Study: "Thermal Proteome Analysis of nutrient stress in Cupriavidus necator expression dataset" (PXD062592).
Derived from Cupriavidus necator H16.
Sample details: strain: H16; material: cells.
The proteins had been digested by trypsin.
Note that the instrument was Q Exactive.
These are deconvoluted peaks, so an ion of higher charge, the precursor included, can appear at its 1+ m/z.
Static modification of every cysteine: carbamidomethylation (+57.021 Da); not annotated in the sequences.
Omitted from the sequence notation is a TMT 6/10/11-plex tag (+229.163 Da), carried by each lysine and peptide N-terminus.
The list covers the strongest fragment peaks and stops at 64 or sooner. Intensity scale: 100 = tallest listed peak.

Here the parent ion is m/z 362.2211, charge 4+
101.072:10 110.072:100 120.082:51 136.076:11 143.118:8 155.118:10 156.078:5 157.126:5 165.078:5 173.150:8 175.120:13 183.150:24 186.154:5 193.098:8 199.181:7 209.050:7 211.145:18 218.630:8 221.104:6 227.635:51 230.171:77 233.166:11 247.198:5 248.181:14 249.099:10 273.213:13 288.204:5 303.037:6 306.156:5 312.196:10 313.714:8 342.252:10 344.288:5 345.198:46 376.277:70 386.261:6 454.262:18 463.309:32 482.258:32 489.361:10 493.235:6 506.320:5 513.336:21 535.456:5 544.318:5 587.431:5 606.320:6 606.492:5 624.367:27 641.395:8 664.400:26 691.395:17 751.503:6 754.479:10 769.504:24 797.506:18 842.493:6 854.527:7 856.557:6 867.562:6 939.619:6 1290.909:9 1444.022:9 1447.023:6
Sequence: DHPLIQHK (prob. 99%)
Modifications: only the fixed ones
Precursor mass error: -0.2 ppm
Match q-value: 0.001
Protein match: Uracil phosphoribosyltransferase (upp, Q0KD57)
Neutral mass: 1444.855 Da
Peptide ends: one end was not made by the enzyme
Peak assignments:
101.072 10 imm(Q)
110.072 100 imm(H)
120.082 51 none
136.076 11 none
143.118 8 none
155.118 10 none
156.078 5 none
157.126 5 none
165.078 5 none
173.150 8 none
175.120 13 none
183.150 24 none
186.154 5 none
193.098 8 none
199.181 7 none
209.050 7 none
211.145 18 none
218.630 8 none
221.104 6 none
227.635 51 none
230.171 77 tag ion
233.166 11 none
247.198 5 none
248.181 14 none
249.099 10 none
273.213 13 none
288.204 5 none
303.037 6 none
306.156 5 none
312.196 10 none
313.714 8 none
342.252 10 none
344.288 5 none
345.198 46 b1
376.277 70 y1
386.261 6 none
454.262 18 a2
463.309 32 none
482.258 32 b2
489.361 10 none
493.235 6 none
506.320 5 none
513.336 21 y2
535.456 5 none
544.318 5 none
587.431 5 none
606.320 6 none
606.492 5 none
624.367 27 y3-NH3
641.395 8 y3
664.400 26 none
691.395 17 none
751.503 6 none
754.479 10 y4
769.504 24 none
797.506 18 none
842.493 6 none
854.527 7 none
856.557 6 none
867.562 6 y5
939.619 6 none
1290.909 9 none
1444.022 9 none
1447.023 6 none